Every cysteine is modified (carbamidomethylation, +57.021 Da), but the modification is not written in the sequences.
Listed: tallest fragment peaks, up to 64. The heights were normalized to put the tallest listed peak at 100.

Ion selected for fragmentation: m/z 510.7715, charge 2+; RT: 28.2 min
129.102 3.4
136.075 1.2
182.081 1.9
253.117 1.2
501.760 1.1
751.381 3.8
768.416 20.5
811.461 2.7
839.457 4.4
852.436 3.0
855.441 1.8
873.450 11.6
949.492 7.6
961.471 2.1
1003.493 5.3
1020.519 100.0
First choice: APKRPMSAY (0.90)
PTMs: none
Theoretical neutral mass: 1019.5222 Da
Precursor error: +6.1 ppm
Order taken from the database: K3-S7
Ion assignments: 136.08 [imm. Y]; 182.08 [y1]; 253.12 [y2]; 501.76 [p-H2O²⁺]; 768.42 [b7]; 811.46 [a8]; 839.46 [b8]; 852.44 [y7]; 949.49 [y8]

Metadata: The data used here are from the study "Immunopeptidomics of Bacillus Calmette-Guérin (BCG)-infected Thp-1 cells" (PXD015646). The sample: organism: Homo sapiens infected with Mycobacterium bovis BCG; strain: THP-1; material: macrophage-like cells (PMA-differentiated); treatment: infection with BCG-GFP; extract: HLA class I-bound peptides (W6/32 immunoprecipitation); fraction: pooled odd HPLC fractions. The peptides went into the measurement without being digested by a protease. Analysis was carried out on Orbitrap Fusion Lumos.